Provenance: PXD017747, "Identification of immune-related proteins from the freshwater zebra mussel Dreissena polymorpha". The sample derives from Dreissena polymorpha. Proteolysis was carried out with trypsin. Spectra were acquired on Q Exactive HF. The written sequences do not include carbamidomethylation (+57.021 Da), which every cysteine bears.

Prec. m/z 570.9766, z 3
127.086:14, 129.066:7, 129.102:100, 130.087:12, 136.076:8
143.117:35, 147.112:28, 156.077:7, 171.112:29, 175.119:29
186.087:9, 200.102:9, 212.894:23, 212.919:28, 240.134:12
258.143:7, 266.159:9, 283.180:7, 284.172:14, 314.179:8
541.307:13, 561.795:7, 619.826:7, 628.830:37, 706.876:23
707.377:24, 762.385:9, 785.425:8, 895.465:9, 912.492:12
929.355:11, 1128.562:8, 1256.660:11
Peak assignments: 129.102: y1-H2O, 628.830: y12++, 143.117: a2, 171.112: b2, 147.112: y1, 707.377: y14++ isotope, 706.876: y14++, 284.172: y2, 541.307: y5, 240.134: internal GSI-H2O, 130.087: y1-NH3, 912.492: y8, 1256.660: y12, 200.102: internal AQ, 895.465: y8-NH3, 266.159: y2-H2O, 762.385: y15-NH3++, 186.087: internal QG, 619.826: y12-H2O++, 258.143: internal GSI
Putative IDs:
  VAQGVSGSIQDKGSIHK (strong, 90%)
Chemical formula: C72H123N23O25
Theoretical neutral mass: 1709.9060 Da
Share of listed intensity explained: 71%
Bond coverage: 7 of 16
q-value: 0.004
Taxon: Dreissena polymorpha